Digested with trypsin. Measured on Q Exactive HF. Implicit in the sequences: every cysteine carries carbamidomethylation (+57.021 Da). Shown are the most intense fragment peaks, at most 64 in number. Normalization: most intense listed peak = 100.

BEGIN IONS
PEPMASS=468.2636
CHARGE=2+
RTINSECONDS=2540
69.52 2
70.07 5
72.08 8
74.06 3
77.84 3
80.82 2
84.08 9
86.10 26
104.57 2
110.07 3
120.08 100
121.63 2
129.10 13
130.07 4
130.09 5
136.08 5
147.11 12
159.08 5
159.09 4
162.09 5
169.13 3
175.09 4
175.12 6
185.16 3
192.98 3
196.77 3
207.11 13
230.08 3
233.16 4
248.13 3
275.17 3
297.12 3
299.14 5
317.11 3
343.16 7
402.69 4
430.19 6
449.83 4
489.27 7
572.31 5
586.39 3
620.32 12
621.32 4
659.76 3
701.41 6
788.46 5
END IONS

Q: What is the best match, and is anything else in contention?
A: FSDNLLVK [strong]

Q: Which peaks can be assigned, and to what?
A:
72.08  V immonium
84.08  K-NH3 immonium
86.10  L/I immonium
120.08  F immonium
129.10  y1-H2O
130.09  y1-NH3
147.11  y1
207.11  a2
230.08  internal DN
317.11  internal SDN
343.16  internal DNL
430.19  internal SDNL
586.39  y5
701.41  y6
788.46  y7